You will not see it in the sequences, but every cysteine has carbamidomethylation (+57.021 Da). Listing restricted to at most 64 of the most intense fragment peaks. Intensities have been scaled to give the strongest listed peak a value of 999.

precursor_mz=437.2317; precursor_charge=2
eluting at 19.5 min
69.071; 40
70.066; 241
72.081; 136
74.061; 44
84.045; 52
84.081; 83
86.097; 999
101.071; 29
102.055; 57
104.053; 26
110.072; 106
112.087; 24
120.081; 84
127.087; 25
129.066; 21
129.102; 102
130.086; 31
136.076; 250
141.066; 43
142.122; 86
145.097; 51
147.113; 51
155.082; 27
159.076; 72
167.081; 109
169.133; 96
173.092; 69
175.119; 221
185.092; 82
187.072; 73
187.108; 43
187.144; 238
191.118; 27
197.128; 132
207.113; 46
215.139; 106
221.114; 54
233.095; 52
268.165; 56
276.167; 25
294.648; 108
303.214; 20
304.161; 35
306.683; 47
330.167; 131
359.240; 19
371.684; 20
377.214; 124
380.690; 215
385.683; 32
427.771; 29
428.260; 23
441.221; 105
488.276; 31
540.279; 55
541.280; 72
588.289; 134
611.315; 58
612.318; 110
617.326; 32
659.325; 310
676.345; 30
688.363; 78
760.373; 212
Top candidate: ITAFHER
How sure: 99%
Precursor error: -1.8 ppm | Intensity explained: 58% | Bond coverage: 6 of 6 | From protein: Histidinol dehydrogenase (hisD, A0A9W6GTL7) | Measured neutral mass: 872.449 Da
Fragment matches: 74.061 -> T immonium, 84.045 -> E-H2O immonium, 86.097 -> L/I immonium, 102.055 -> E immonium, 110.072 -> H immonium, 112.087 -> R-NH3 immonium, 120.081 -> F immonium, 145.097 -> TA-CO internal, 155.082 -> TA-H2O internal, 173.092 -> TA internal, 175.119 -> y1, 187.144 -> a2, 197.128 -> b2-H2O, 215.139 -> b2, 268.165 -> b3-H2O, 294.648 -> y4++, 304.161 -> y2, 330.167 -> y5++, 371.684 -> y6-H2O++, 380.690 -> y6++, 441.221 -> y3, 588.289 -> y4, 659.325 -> y5, 760.373 -> y6

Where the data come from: The sample analysed here came from Methylocystis hydrogenophila. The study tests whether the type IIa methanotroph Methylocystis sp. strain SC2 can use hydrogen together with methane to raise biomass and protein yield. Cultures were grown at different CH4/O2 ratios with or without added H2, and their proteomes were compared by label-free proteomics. Recorded for this sample: strain: SC2; material: cells. The enzyme used for digestion was trypsin. Mass spectrometer: Q Exactive.